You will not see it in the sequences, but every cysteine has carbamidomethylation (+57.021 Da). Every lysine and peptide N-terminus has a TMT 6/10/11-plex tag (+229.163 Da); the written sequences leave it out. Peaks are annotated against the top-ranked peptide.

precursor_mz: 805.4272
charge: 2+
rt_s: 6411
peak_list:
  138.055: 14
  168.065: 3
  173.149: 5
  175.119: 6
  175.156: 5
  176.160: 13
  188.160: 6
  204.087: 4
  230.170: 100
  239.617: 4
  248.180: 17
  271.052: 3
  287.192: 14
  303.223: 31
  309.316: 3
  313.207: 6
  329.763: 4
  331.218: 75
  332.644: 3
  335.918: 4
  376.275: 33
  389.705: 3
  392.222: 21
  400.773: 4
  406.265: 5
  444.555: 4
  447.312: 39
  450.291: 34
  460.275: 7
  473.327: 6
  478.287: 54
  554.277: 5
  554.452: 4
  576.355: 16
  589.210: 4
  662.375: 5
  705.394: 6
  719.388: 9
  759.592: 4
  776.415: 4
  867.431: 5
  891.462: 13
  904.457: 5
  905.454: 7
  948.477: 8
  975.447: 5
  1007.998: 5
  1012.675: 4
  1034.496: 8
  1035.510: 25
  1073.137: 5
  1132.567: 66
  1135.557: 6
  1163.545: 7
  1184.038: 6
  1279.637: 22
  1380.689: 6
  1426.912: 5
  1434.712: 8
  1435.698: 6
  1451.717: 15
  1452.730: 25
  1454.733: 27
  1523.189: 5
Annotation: 376.275 y(1) +K, 447.312 y(2) +A, 576.355 y(3) +E, 705.394 y(4) +E, 891.462 y(6) +GE, 948.477 y(7) +G, 1035.510 y(8) +S, 1132.567 y(9) +P, 1279.637 y(10) +F, 331.218 b(1) +T, 478.287 b(2) +F, 662.375 b(4) +PS, 719.388 b(5) +G, 776.415 b(6) +G, 905.454 b(7) +E, 1034.496 b(8) +E, 1163.545 b(9) +E, 460.275 b(2)-H2O, 303.223 a(1), 450.291 a(2), 230.170 intact tag
Best hit: TFPSGGEEEAK (99%)
Mods: only the fixed ones; Chemical formula: C65[13C]8H114N14[15N]2O24; Precursor error: -0.2 ppm; Bond coverage: 10 of 10; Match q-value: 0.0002; Protein's organism: Homo sapiens; Residues whose order the peaks leave open: none

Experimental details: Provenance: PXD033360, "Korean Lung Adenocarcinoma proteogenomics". Species of origin: Homo sapiens. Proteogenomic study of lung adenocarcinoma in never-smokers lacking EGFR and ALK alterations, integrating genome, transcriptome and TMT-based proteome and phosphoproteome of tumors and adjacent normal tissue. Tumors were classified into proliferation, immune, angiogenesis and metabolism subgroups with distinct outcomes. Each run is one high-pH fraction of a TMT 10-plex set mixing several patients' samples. Sample conditions: material: lung tissue; clinical group: never-smoker lung adenocarcinoma without EGFR or ALK alteration; extract: tryptic peptides, high-pH reversed-phase fraction, global proteome; fraction: 4. Digestion of the proteins employed trypsin. For these measurements the instrument was Q Exactive and fragmentation was done by HCD.